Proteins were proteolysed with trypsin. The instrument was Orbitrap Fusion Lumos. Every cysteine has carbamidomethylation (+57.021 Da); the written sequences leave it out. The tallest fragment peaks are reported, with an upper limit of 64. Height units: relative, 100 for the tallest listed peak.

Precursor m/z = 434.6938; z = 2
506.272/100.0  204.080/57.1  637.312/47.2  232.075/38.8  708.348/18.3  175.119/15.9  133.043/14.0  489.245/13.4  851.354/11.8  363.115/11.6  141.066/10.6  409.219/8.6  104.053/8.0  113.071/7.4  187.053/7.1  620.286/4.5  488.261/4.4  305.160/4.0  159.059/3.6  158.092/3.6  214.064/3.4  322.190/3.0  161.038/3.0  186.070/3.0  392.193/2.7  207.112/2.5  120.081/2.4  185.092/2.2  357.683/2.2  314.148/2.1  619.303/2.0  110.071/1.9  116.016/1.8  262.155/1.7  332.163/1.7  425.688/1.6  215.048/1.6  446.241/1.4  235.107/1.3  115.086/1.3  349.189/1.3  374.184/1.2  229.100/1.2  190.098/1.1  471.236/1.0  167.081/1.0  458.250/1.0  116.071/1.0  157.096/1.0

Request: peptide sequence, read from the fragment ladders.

Given a precursor m/z of 434.6938 and a charge of 2+, the neutral mass equals 867.373 Da.

y ions read from the C-terminal end; the starting point is water plus a proton (19.018):
y1 175.119: +156.101 = R
y2 322.190: +147.071 = F
y3 409.219: +87.029 = S
y4 506.272: +97.053 = P
y5 637.312: +131.040 = M
y6 708.348: +71.036 = A
End of the y ladder to MH+: 160.03 = C(+57.02)

b ions, from the N-terminus, starting at a proton (1.007):
b2 232.075: +231.068 = a gap that could be A + C(+57.02)
b3 363.115: +131.040 = M

For the matched peptide, CAMPSFR, the calculated mass is 867.373 Da.

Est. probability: 99%
Peak assignments:
175.12	y(1)
322.19	y(2)
409.22	y(3)
506.27	y(4)
637.31	y(5)
708.35	y(6)
232.08	b(2)
363.12	b(3)
158.09	y(1)-NH3
305.16	y(2)-NH3
392.19	y(3)-NH3
488.26	y(4)-H2O
489.25	y(4)-NH3
619.30	y(5)-H2O
620.29	y(5)-NH3
214.06	b(2)-H2O
133.04	a(1)
204.08	a(2)
425.69	precursor-H2O²⁺
157.10	int. PS-CO
167.08	int. PS-H2O
185.09	int. PS
207.11	int. SF-CO
229.10	int. MP
235.11	int. SF
314.15	int. PSF-H2O
332.16	int. PSF
104.05	immonium M
120.08	immonium F